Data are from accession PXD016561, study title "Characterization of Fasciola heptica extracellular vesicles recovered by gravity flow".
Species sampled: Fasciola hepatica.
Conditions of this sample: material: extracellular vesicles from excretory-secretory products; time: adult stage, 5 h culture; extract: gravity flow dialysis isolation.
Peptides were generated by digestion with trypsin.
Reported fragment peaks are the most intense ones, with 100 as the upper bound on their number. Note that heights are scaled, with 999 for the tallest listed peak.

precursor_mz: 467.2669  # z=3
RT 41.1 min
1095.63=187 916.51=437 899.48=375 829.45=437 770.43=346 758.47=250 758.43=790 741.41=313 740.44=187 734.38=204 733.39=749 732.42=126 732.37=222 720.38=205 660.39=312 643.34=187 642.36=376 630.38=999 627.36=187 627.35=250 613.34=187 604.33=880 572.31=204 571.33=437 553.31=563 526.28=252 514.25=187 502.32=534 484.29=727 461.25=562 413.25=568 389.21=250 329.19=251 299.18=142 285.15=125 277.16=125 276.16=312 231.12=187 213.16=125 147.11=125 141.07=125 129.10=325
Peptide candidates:
* KANVASAQQELLK [high]
Mods: none
Precursor error: -3.0 ppm
Intensity explained: 51%
Backbone bonds with an ion: 7 of 12
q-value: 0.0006
Source protein: Fructose-bisphosphate aldolase (D915_004403, A0A4E0RDG5)
Protein positions: 322-334
Species: Fasciola hepatica
Measured neutral mass: 1398.779 Da
Order taken from the database: K1-V4, E10-L12
What each peak is:
m/z 147.11: y1+
m/z 502.32: y4+
m/z 630.38: y5+
m/z 758.43: y6+
m/z 916.51: y8+
m/z 413.25: b4+
m/z 484.29: b5+
m/z 571.33: b6+
m/z 642.36: b7+
m/z 770.43: b8+
m/z 627.35: b12++
m/z 613.34: y5-NH3+
m/z 740.44: y6-H2O+
m/z 741.41: y6-NH3+
m/z 899.48: y8-NH3+
m/z 553.31: b6-H2O+
m/z 277.16: b6-H2O++